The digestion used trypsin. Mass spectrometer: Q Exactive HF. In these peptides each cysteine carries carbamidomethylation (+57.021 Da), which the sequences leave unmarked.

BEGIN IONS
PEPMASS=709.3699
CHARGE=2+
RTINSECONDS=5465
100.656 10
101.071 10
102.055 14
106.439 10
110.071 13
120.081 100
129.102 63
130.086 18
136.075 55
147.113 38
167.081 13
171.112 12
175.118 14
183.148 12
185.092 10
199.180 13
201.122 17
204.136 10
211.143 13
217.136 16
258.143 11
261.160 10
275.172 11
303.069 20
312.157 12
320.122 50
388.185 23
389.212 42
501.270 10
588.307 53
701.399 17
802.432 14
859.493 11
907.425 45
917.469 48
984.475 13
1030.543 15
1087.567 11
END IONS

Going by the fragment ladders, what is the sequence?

The precursor is at m/z 709.3699, its charge is 2+, and its neutral mass is 1416.725 Da.

For the y series, read from the C-terminus and start from water plus a proton (19.018):
y1 147.113: +128.095 = K
y2 275.172: +128.059 = Q
y? 389.212: +114.040 = maybe N, or G + G
y? 588.307: +199.095 = possibly A + Q (order not shown)
y? 701.399: +113.092 = L/I
y? 802.432: +101.033 = T
y? 917.469: +115.037 = D
y? 1030.543: +113.074 = L/I
Difference between MH+ and the last y ion: 387.19 = an unresolved gap

Reading from the N-terminal end, the b series starts at a proton (1.007):
b? 388.185: +387.178 = an unresolved gap
b? 501.270: +113.085 = L/I

These singly charged ions give only part of the sequence: [gap 387.178]LDTL[gap 199.095][gap 114.040]QK. Leu and Ile weigh the same, so both are written L.

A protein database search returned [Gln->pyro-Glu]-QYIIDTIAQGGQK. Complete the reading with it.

The gap of 387.178 is [Gln->pyro-Glu]-QYI, calculated 387.179.
The gap of 199.095 is AQ, calculated 199.096.
The gap of 114.040 is GG, calculated 114.043.
Total: 1416.725 Da calculated, 1416.725 Da from the precursor.

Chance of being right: 0.99
Annotated peaks:
ion	m/z
y1 +K	147.113
y2 +Q	275.172
y4 +GG	389.212
y6 +AQ	588.307
y7 +I	701.399
y8 +T	802.432
y9 +D	917.469
y10 +I	1030.543
b3 +[Gln->pyro-Glu]-QYI	388.185
b4 +I	501.270
y1-18	129.102
y1-17	130.086
y2-17	258.143
immonium Q	101.071
immonium Y	136.075